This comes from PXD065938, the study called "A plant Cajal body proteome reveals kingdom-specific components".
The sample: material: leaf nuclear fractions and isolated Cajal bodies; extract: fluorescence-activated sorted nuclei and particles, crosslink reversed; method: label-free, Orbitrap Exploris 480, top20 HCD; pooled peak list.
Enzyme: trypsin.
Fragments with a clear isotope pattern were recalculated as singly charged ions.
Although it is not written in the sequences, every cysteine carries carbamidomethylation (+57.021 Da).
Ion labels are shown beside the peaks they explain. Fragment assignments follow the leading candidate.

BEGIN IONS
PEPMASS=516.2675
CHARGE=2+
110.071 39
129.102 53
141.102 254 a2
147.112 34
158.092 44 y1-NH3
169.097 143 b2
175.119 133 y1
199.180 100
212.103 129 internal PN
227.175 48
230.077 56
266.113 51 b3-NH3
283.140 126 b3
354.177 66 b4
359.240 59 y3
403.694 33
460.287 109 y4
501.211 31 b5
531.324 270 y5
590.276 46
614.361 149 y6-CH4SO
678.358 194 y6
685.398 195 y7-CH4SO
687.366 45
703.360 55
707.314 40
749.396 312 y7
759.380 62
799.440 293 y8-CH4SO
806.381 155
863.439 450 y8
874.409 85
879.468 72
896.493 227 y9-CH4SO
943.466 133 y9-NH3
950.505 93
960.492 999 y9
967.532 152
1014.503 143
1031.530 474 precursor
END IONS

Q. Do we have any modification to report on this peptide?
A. Yes, it has oxidation on M5.

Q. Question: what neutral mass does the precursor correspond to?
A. First m/z − 1.00728, then × 2: 1030.520 Da.

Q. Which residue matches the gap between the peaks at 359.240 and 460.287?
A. Gap: 101.047 | Match: threonine (T) | Residue mass: 101.048

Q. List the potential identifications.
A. APNAM[Oxidation]ATAIR
Posterior probability: 99%
Also possible: none

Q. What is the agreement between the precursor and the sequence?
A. Calc. m/z 516.2688, error -2.4 ppm.

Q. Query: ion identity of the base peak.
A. What appears at m/z 960.492 is y9, namely the last 9 residues (PNAMATAIR), charge 1+.